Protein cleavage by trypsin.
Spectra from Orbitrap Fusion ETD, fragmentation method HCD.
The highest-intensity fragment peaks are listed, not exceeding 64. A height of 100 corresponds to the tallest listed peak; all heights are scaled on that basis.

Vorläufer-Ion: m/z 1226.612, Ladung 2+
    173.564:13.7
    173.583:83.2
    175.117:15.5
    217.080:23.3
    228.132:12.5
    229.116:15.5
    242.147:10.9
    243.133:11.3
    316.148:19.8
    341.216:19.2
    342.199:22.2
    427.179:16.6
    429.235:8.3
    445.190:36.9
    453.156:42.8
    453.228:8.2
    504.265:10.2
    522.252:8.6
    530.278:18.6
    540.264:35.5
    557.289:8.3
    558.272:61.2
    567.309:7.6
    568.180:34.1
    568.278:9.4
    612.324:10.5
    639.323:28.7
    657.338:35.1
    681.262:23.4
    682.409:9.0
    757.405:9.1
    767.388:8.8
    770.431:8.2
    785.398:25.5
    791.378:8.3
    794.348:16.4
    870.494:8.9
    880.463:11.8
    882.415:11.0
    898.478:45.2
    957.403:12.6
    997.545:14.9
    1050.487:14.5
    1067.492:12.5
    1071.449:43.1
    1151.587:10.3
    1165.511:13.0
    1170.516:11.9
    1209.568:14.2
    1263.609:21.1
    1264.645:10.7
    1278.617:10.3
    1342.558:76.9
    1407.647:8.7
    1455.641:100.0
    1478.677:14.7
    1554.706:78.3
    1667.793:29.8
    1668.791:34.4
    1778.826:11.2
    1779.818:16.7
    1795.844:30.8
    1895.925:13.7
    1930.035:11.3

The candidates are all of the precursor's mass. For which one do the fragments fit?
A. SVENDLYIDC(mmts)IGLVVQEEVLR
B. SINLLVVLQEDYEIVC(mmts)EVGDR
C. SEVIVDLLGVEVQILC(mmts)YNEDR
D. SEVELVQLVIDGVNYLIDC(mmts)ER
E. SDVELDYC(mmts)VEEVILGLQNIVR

D.

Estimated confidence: high
Labelled peaks: 175.117 (y1) | 217.080 (b2) | 228.132 (int VQ) | 229.116 (int EV) | 242.147 (int QL) | 243.133 (int EL) | 316.148 (b3) | 341.216 (int LVQ) | 342.199 (int VEL) | 427.179 (b4-H2O) | 445.190 (b4) | 453.156 (y3) | 530.278 (a5) | 540.264 (b5-H2O) | 558.272 (b5) | 568.180 (y4) | 639.323 (b6-H2O) | 657.338 (b6) | 681.262 (y5) | 757.405 (a7) | 767.388 (b7-H2O) | 785.398 (b7) | 794.348 (y6) | 880.463 (b8-H2O) | 898.478 (b8) | 957.403 (y7) | 997.545 (b9) | 1071.449 (y8) | 1170.516 (y9) | 1342.558 (y11) | 1455.641 (y12) | 1554.706 (y13) | 1667.793 (y14) | 1668.791 (y14+i) | 1778.826 (y15-NH3) | 1779.818 (y15-NH3+i) | 1795.844 (y15)
Probable co-eluting peptide: M(ox)MFPVFLGQPVPPEMLASTLAELDGC(mmts)LQVLEDK (3+), giving 504.265 (y4) | 882.415 (b7) | 1050.487 (y9) | 1067.492 (b9) | 1165.511 (y10) | 1263.609 (b11) | 1478.677 (y13)